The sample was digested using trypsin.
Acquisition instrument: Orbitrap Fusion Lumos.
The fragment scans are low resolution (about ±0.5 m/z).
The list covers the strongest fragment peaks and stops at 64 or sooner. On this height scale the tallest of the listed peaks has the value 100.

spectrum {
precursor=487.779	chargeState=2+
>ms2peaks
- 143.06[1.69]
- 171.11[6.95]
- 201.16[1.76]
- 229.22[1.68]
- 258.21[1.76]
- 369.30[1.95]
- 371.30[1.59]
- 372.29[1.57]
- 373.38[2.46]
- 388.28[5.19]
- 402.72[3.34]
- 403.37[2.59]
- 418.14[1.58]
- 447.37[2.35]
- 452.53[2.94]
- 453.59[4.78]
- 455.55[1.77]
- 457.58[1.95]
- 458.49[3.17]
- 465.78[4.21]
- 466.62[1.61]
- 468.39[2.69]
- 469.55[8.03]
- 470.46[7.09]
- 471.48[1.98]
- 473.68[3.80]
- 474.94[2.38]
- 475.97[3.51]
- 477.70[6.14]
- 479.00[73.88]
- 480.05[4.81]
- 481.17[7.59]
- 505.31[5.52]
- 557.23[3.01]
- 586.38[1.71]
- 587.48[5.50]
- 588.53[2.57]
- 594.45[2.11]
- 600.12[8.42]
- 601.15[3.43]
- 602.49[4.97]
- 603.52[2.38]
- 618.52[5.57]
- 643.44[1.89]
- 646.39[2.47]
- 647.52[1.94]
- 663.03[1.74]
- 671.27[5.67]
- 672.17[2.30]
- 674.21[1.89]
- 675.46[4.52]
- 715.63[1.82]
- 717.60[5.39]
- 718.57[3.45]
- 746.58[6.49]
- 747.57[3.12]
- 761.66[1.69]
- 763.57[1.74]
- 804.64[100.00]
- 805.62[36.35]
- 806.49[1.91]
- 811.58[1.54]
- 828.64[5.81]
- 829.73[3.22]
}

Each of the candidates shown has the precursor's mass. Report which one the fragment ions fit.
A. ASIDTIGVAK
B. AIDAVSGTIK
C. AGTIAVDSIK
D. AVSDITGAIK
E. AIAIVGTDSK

Answer D: AVSDITGAIK.

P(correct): 99%
Peak assignments:
| m/z | ion |
|---|---|
| 373.38 | b4 |
| 388.28 | y4 |
| 468.39 | b5-H2O |
| 479.00 | precursor-H2O^2 |
| 587.48 | b6 |
| 588.53 | b6 isotope |
| 602.49 | y6 |
| 603.52 | y6 isotope |
| 717.60 | y7 |
| 804.64 | y8 |
| 805.62 | y8 isotope |
| 828.64 | b9 |
| 829.73 | b9 isotope |